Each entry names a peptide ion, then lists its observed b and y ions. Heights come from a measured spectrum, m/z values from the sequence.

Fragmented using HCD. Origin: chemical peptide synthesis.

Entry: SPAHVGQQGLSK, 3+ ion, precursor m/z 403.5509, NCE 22
147.113  8 [y1]; 185.092  14 [b2]; 197.098  3 [b4^2]; 234.145  15 [y2]; 246.632  5 [b5^2]
266.658  5 [y5^2]; 275.143  6 [b6^2]; 339.172  18 [b7^2]; 347.229  5 [y3]; 359.198  3 [y7^2]
393.188  14 [b4]; 408.732  11 [y8^2]; 431.712  7 [b9^2]; 477.262  12 [y9^2]; 488.254  5 [b10^2]
492.257  5 [b5]; 512.780  84 [y10^2]; 531.770  2 [b11^2]; 532.309  21 [y5]; 549.278  7 [b6]
561.307  100 [y11^2]; 660.367  6 [y6]; 677.337  12 [b7]; 717.389  16 [y7]; 816.457  7 [y8]
862.417  3 [b9]

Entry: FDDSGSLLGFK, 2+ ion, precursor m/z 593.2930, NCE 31
147.113  12 [y1]; 263.103  61 [b2]; 294.181  8 [y2]; 351.203  36 [y3]; 378.130  23 [b3]
464.287  17 [y4]; 465.162  4 [b4]; 577.371  9 [y5]; 664.403  10 [y6]; 721.424  43 [y7]
808.456  46 [y8]; 923.483  100 [y9]; 1038.510  60 [y10]

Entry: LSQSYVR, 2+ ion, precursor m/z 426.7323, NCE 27
175.119  15 [y1]; 201.123  19 [b2]; 274.187  8 [y2]; 326.674  8 [y5^2]; 370.190  4 [y6^2]
416.214  1 [b4]; 437.251  14 [y3]; 524.283  65 [y4]; 652.341  79 [y5]; 739.373  100 [y6]

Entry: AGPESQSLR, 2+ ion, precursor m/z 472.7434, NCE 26
129.066  2 [b2]; 175.119  2 [y1]; 226.119  2 [b3]; 288.203  1 [y2]; 355.161  3 [b4]
375.235  5 [y3]; 408.714  100 [y7^2]; 437.225  18 [y8^2]; 442.193  1 [b5]; 503.294  6 [y4]
570.252  1 [b6]; 590.326  23 [y5]; 719.368  10 [y6]; 770.368  1 [b8]; 816.421  6 [y7]
873.442  2 [y8]

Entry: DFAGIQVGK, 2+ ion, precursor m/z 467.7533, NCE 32
147.113  5 [y1]; 204.134  22 [y2]; 263.103  62 [b2]; 272.676  1 [y5^2]; 303.203  37 [y3]
334.140  8 [b3]; 336.706  1 [y7^2]; 391.161  7 [b4]; 410.240  2 [y8^2]; 431.261  18 [y4]
504.245  1 [b5]; 544.345  10 [y5]; 601.367  67 [y6]; 632.304  1 [b6]; 672.404  100 [y7]
819.472  1 [y8]

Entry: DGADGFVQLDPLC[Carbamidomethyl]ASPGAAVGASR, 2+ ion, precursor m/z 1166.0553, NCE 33
173.056  2 [b2]; 175.119  5 [y1]; 244.093  6 [b3]; 262.151  5 [y2]; 333.188  2 [y3]
359.120  7 [b4]; 390.210  21 [y4]; 416.141  6 [b5]; 489.278  8 [y5]; 560.315  10 [y6]
563.210  23 [b6]; 657.335  3 [y14^2]; 662.278  13 [b7]; 688.374  3 [y8]; 785.426  47 [y9]
790.337  6 [b8]; 872.458  24 [y10]; 903.421  6 [b9]; 943.496  16 [y11]; 1018.448  2 [b10]
1103.526  17 [y12]; 1216.610  4 [y13]; 1313.663  100 [y14]; 1428.690  26 [y15]; 1541.774  13 [y16]
1669.833  11 [y17]; 1768.901  4 [y18]

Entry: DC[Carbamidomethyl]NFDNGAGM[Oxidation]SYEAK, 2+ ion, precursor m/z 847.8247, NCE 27
147.113  20 [y1]; 218.150  46 [y2]; 276.065  95 [b2]; 347.193  33 [y3]; 390.108  59 [b3]
510.256  19 [y4]; 537.176  42 [b4]; 597.288  49 [y5]; 652.203  17 [b5]; 710.296  8 [y13^2]
744.323  14 [y6]; 766.246  6 [b6]; 790.311  3 [y14^2]; 801.345  100 [y7]; 823.268  8 [b7]
872.382  32 [y8]; 894.305  8 [b8]; 929.403  87 [y9]; 1043.446  57 [y10]; 1098.362  3 [b10]
1158.473  95 [y11]; 1305.542  36 [y12]; 1419.584  21 [y13]; 1477.500  2 [b13]

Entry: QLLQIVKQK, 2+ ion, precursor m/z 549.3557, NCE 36
147.113  100 [y1]; 242.150  98 [b2]; 275.171  41 [y2]; 355.234  59 [b3]; 403.266  61 [y3]
502.335  72 [y4]; 615.419  44 [y5]; 743.477  46 [y6]; 856.561  60 [y7]

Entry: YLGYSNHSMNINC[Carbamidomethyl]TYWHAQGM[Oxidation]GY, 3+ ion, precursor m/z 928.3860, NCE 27
182.081  22 [y1]; 239.103  68 [y2]; 277.155  66 [b2]; 334.176  22 [b3]; 386.138  17 [y3]
443.159  17 [y4]; 697.812  24 [b12^2]; 698.314  20 [b6]; 777.827  18 [b13^2]; 779.314  39 [y7]
828.351  19 [b14^2]; 835.373  19 [b7]; 965.393  75 [y8]; 1106.970  19 [b18^2]; 1128.457  64 [y9]
1167.489  25 [b10]; 1170.999  100 [b19^2]; 1254.002  68 [y21^2]; 1273.028  48 [b21^2]; 1280.573  56 [b11]